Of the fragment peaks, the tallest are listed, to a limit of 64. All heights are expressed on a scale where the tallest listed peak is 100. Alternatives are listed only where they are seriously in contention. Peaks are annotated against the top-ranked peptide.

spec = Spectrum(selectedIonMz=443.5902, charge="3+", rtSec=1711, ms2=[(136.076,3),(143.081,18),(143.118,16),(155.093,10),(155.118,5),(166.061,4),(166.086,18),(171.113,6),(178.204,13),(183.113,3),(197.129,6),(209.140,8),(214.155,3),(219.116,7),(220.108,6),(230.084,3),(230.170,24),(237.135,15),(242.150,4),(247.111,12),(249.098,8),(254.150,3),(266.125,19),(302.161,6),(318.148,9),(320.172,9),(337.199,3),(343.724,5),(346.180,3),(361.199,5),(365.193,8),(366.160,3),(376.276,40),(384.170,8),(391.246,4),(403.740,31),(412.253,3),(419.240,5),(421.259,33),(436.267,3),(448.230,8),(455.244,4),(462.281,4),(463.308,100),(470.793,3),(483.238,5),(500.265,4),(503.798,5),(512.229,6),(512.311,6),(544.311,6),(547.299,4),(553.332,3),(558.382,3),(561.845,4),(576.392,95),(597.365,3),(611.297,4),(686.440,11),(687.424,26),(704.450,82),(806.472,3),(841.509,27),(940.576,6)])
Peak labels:
463.308	y2
576.392	y3
704.450	y4
376.276	y1
421.259	y5²⁺
841.509	y5
687.424	y4-NH3
230.170	tag ion
266.125	internal-HQ
143.081	b2
143.118	internal-AV-CO
237.135	internal-VH
247.111	internal-VM[+15.9949]
686.440	y4-H2O
318.148	internal-AVM[+15.9949]
365.193	internal-VHQ
384.170	internal-M[+15.9949]VH
209.140	internal-VH-CO
219.116	internal-VM[+15.9949]-CO
512.229	internal-M[+15.9949]VHQ
544.311	y7²⁺
940.576	y6
512.311	y7-CH4SO²⁺
171.113	internal-AV
343.724	y4-H2O²⁺
483.238	internal-VM[+15.9949]VH
462.281	y6-NH3²⁺
242.150	b3
470.793	y6²⁺
346.180	internal-VM[+15.9949]V
214.155	a3
558.382	y3-H2O
412.253	y5-H2O²⁺
Peptide: AAVM[+15.9949]VHQLSK[+229.1629] (prob. 99%)
Mods: oxidation on M4 and a TMT 6/10/11-plex tag on K10; Molecular formula: C55[13C]4H102N15[15N]O16S; Mass error: +0.2 ppm; Share of listed intensity explained: 76%; From protein: Catenin beta-1 (Ctnnb1, Q02248); Position in protein: 171-180; Protein's organism: Mus musculus; Measured neutral mass: 1327.749 Da

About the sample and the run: The biological material was derived from Mus musculus. Conditions of this sample: run type: fraction series; material: liver; genotype: Hlcs floxed; time: 24 h fasted; tmt mix: eGFP-injected control and iCre-injected Hlcs liver knockout; fraction: 16. The proteins had been digested by trypsin. MS/MS on Orbitrap Fusion Lumos, fragmentation by HCD.